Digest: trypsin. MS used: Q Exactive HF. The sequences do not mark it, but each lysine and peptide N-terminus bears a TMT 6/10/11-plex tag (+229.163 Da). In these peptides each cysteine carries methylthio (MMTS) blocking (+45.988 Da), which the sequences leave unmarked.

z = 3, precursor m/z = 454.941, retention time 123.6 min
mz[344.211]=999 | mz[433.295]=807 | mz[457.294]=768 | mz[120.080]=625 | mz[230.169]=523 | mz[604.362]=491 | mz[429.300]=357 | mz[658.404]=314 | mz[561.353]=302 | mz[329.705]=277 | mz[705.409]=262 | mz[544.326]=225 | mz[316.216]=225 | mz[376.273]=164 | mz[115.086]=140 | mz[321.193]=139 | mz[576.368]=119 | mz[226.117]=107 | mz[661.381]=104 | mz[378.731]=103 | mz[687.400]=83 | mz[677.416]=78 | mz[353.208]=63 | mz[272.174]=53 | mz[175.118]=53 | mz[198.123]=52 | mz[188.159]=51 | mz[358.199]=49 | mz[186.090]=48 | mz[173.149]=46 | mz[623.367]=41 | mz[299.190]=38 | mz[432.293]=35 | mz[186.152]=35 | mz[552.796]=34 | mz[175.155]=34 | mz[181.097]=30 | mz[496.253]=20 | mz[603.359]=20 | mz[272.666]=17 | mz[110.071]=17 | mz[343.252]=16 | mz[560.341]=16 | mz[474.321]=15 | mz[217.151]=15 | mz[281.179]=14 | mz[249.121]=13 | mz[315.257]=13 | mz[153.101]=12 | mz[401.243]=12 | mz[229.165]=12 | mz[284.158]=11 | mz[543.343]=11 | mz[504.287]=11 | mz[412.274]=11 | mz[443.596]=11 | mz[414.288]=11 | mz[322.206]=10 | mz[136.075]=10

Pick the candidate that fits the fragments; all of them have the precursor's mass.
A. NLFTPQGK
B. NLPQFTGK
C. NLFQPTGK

Chosen: A (NLFTPQGK).

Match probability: 99%
Fragment ions: immonium F (120.080) | internal PQ-CO (198.123) | y2²⁺ (217.151) | internal PQ (226.117) | whole tag (230.169) | internal FT (249.121) | y3-NH3²⁺ (272.666) | y3²⁺ (281.179) | a1 (316.216) | y4-NH3²⁺ (321.193) | y4²⁺ (329.705) | b1 (344.211) | y1 (376.273) | a2 (429.300) | y2 (433.295) | b2 (457.294) | y3-H2O (543.343) | y3-NH3 (544.326) | y3 (561.353) | a3 (576.368) | b3 (604.362) | y4 (658.404) | a4 (677.416) | b4-H2O (687.400) | b4 (705.409)